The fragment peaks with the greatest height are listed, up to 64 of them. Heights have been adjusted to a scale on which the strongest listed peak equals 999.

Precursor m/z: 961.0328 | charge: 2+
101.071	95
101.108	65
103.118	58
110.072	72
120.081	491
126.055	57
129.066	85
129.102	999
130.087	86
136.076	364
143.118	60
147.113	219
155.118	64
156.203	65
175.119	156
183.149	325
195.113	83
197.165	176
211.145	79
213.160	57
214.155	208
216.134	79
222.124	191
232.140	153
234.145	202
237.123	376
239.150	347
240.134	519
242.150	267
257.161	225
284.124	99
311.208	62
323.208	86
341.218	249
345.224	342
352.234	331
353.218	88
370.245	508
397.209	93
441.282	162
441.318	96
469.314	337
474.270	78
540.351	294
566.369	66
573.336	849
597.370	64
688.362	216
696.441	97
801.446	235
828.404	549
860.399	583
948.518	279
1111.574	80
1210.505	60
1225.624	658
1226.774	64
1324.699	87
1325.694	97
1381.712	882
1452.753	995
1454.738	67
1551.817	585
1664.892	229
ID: KQIVAGVNYFLDVELGR [99%]
Mods: none
Mass error: +2.2 ppm
Explained intensity: 68%
Bonds covered: 15 of 16
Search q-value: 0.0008
Source protein: Cystatin-C (CST3, P01034)
Protein positions: 80-96
Species: Homo sapiens
Matched peaks: 101.07 immonium Q, 101.11 a1, 120.08 immonium F, 129.07 AG internal, 136.08 immonium Y, 175.12 y1, 213.16 IV internal, 214.16 QI-CO internal, 232.14 y2, 239.15 b2-H2O, 240.13 b2-NH3, 242.15 QI internal, 257.16 b2, 341.22 QIV internal, 345.22 y3, 352.23 b3-H2O, 353.22 b3-NH3, 370.25 b3, 441.32 a4, 469.31 b4, 474.27 y4, 540.35 b5, 573.34 y5, 597.37 b6, 688.36 y6, 696.44 b7, 801.45 y7, 948.52 y8, 1111.57 y9, 1225.62 y10, 1324.70 y11, 1325.69 y11+i, 1381.71 y12, 1452.75 y13, 1551.82 y14, 1664.89 y15

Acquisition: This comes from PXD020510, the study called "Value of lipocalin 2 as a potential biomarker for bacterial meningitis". The analysed material came from Homo sapiens. Sample conditions: material: cerebrospinal fluid. The proteins were cleaved with trypsin. Acquisition instrument: Q Exactive HF.